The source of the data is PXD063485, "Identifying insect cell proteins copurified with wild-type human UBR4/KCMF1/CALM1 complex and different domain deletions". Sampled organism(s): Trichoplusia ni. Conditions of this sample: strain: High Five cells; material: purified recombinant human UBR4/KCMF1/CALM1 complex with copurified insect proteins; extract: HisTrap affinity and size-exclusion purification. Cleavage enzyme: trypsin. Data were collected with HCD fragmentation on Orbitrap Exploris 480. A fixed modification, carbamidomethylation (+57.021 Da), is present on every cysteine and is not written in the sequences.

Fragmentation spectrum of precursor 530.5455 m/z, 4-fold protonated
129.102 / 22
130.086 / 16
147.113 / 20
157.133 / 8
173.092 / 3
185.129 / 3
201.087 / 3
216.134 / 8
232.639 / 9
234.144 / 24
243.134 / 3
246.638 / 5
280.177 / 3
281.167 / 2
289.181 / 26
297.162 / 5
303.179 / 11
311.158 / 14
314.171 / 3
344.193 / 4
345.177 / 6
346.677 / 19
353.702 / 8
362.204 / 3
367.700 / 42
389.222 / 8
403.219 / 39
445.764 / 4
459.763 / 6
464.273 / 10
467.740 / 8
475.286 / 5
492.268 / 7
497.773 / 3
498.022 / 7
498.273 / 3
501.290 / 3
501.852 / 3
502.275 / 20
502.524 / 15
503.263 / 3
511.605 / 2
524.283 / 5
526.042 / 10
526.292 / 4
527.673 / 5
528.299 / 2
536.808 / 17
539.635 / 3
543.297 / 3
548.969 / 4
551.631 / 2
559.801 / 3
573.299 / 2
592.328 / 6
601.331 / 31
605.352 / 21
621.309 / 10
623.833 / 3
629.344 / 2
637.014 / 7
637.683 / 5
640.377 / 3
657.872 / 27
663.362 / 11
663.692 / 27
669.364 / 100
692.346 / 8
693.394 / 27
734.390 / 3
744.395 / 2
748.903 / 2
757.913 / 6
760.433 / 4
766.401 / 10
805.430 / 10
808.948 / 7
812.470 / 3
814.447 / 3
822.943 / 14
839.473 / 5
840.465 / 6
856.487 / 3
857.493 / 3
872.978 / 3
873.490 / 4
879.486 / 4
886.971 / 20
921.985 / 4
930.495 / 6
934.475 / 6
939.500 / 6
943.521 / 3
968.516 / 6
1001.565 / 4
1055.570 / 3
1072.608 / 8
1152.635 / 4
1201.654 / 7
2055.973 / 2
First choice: IPRTHEAIEAQIREIQSK
Probability correct: 99%
Explained intensity: 67%
Bonds covered: 14 of 17
Neutral mass: 2118.153 Da
Order taken from the database: R3-H5, R13-E14
Matched peaks: 669.364 [y17^3], 367.700 [b6^2], 403.219 [b7^2], 601.331 [y10^2], 693.394 [y12^2], 657.872 [y11^2], 234.144 [y2], 129.102 [y1-18], 605.352 [b5], 147.113 [y1], 502.275 [y17^4], 536.808 [y9^2], 130.086 [y1-17], 502.524 [y17^4 M+1], 822.943 [b14^2], 303.179 [b5^2], 526.042 [precursor-18^4], 805.430 [b7], 621.309 [int. PRTHE], 692.346 [int. PRTHEA], 157.133 [int. AI-28], 216.134 [y2-18], 1072.608 [y9], 1201.654 [y10], 492.268 [int. PRTH], 637.014 [y16^3], 757.913 [y13^2], 592.328 [y10-18^2], 459.763 [b8^2], 345.177 [y3-17], 524.283 [b9^2], 475.286 [y4], 879.486 [b15^2], 526.292 [precursor-17^4], 344.193 [y3-18], 548.969 [b14^3], 1001.565 [y8], 760.433 [y6], 559.801 [b10^2], 173.092 [y3-17^2], 362.204 [y3], 314.171 [int. EAI], 185.129 [int. AI], 243.134 [int. IE], 734.390 [b6], 201.087 [int. EA], 623.833 [b11^2], 856.487 [y7-17], 943.521 [b16^2], 501.290 [y8^2], 528.299 [y9-17^2], 748.903 [y13-18^2], 629.344 [b16^3]